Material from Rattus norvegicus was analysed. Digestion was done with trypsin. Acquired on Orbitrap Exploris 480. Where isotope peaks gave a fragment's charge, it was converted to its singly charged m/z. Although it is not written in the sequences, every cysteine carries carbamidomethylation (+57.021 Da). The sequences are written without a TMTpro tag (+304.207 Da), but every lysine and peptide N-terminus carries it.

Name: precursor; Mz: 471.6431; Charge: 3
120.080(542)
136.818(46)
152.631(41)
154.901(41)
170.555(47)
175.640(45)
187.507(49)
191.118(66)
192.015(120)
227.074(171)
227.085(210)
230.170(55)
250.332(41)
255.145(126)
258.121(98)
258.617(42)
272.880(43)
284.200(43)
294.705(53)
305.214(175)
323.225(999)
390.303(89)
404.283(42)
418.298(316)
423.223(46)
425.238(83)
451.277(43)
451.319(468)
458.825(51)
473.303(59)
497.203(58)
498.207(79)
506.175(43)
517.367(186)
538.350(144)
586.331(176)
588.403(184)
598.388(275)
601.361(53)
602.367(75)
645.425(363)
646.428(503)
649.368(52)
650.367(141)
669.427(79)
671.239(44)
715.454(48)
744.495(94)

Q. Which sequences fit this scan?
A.
#1 LVAGVAFK - 0.99

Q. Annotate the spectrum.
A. 451.319 (y1), 598.388 (y2), 669.427 (y3), 418.298 (b1), 517.367 (b2), 588.403 (b3), 645.425 (b4), 744.495 (b5), 390.303 (a1), 120.080 (imm. F), 305.214 (intact tag)

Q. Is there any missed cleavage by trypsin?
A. Missed sites: 0.

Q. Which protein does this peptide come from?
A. T-complex protein 1 subunit eta (Cct7, A0A8I6AR12), residues 210 to 217 (other genes whose proteins hold it: 1).

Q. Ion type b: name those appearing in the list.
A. b1, b2, b3, b4 and b5.

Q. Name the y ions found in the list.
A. y1, y2 and y3.